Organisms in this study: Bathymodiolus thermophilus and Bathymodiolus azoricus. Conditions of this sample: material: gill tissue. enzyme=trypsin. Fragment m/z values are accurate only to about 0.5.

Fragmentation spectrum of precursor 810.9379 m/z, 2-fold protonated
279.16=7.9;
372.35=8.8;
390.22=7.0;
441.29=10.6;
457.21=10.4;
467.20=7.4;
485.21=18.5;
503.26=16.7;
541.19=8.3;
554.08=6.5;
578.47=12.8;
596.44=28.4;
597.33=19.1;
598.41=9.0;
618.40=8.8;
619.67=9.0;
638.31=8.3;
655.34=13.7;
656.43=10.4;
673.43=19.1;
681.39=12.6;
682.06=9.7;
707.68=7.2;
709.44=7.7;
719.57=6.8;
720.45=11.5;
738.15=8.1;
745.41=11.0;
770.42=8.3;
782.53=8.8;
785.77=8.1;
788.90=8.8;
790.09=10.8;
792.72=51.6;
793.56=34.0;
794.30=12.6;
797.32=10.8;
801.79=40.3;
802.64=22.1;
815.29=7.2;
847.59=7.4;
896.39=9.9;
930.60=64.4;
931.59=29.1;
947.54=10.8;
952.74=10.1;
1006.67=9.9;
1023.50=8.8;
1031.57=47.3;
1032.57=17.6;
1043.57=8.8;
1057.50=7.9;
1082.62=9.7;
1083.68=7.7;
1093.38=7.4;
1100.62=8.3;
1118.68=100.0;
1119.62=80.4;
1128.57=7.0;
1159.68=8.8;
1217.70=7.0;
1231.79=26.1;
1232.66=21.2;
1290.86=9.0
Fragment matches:
720.45 y6
930.60 y8 +PI
1031.57 y9 +T
1118.68 y10 +S
1231.79 y11 +I
745.41 y15^2+
390.22 b5
503.26 b6 +I
1100.62 y10-H2O
485.21 b6-H2O
770.42 b9-H2O
801.79 precursor-H2O^2+
931.59 y8 13C
1032.57 y9 13C
1119.62 y10 13C
1232.66 y11 13C
Interpretation: MGGGSISTPIEFIAIK, 90%
Mods: none
Theoretical neutral mass: 1619.8593 Da
Error: +1.2 ppm
Share of listed intensity explained: 48%
Backbone bonds with an ion: 6 of 15
Measured neutral mass: 1619.861 Da
Order not shown by the fragments: G2-S5, P9-I10, E11-K16